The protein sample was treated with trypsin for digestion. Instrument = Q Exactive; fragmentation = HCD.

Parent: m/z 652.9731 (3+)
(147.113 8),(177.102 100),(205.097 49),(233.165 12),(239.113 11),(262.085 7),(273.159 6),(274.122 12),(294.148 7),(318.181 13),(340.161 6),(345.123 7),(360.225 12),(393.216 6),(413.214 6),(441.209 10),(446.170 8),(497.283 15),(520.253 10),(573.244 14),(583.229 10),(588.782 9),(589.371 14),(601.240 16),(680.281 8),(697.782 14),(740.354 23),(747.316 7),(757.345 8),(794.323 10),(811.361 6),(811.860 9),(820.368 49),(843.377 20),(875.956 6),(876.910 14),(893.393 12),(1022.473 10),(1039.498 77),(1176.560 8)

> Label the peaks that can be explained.
147.113 = y1 +K, 360.225 = y3 +NV, 497.283 = y4 +H, 843.377 = y7 +GC[Carbamidomethyl]E, 1039.498 = y9 +PV, 520.253 = y9^2, 1176.560 = y10 +H, 588.782 = y10^2, 740.354 = y13^2 +TTT, 820.368 = y14^2 +C[Carbamidomethyl], 876.910 = y15^2 +I, 205.097 = b2 +GF, 318.181 = b3 +I, 1022.473 = y9-17, 811.361 = y14-18^2, 811.860 = y14-17^2, 177.102 = a2, 239.113 = int. TH, 262.085 = int. C[Carbamidomethyl]T, 274.122 = int. IC[Carbamidomethyl], 340.161 = int. TTH, 441.209 = int. TTTH, 446.170 = int. VGC[Carbamidomethyl]E, 680.281 = int. PVGC[Carbamidomethyl]EH

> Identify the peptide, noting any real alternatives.
#1 GFIC[Carbamidomethyl]TTTHPVGC[Carbamidomethyl]EHNVK | 99%

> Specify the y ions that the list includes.
y1, y3, y4, y7, y9, y10, y13, y14 and y15.

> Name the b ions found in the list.
b2 and b3.

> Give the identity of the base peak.
That peak, m/z 177.102, is a2: the first 2 residues (GF), charge 1+, minus CO.

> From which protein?
Enoyl-[acyl-carrier-protein] reductase [NADH] (fabV, B6EHQ2), residues 9 to 25.